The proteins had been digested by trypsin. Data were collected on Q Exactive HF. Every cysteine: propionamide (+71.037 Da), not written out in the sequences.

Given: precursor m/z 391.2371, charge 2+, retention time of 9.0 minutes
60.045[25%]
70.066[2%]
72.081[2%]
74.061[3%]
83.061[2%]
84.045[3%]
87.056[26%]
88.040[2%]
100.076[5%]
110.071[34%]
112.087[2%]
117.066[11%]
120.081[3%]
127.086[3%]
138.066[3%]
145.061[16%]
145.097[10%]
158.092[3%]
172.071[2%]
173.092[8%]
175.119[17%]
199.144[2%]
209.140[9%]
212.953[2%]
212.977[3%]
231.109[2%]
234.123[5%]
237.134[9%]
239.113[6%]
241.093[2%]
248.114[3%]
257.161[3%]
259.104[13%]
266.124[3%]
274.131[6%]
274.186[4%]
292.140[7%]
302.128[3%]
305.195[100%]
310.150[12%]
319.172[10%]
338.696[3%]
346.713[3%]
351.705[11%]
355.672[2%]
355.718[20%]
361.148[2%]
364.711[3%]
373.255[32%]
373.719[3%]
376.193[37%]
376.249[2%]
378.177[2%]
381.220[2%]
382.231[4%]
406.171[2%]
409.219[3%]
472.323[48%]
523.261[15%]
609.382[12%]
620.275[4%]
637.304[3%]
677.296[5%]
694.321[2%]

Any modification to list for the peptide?
No modification to report.

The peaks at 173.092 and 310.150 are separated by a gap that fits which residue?
The match is histidine (H): gap 137.058, residue mass 137.059.

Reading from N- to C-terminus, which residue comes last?
Arginine (R).

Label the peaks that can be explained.
y1 +R 175.12; y2 +V 274.19; y3 +V 373.26; y4 +V 472.32; y5 +H 609.38; y5(2+) 305.20; y6(2+) +T 355.72; b2 +AT 173.09; b3 +H 310.15; b4 +V 409.22; y1-NH3 158.09; y2-NH3 257.16; y6-H2O(2+) 346.71; b3-H2O 292.14; a2 145.10; parent-H2O(2+) 382.23; internal-VV 199.14; internal-HV-CO 209.14; internal-HV 237.13; internal-TH 239.11; V immonium 72.08; T immonium 74.06; H immonium 110.07; R-NH3 immonium 112.09

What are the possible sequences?
ATHVVVR (confident, 99%)
Looks chimeric with: SGNFGGSR (2+, m/z 391.18): b2 145.06; b3 259.10; y3 319.17; y4 376.19; b4 406.17; y5 523.26; y6 637.30; y7 694.32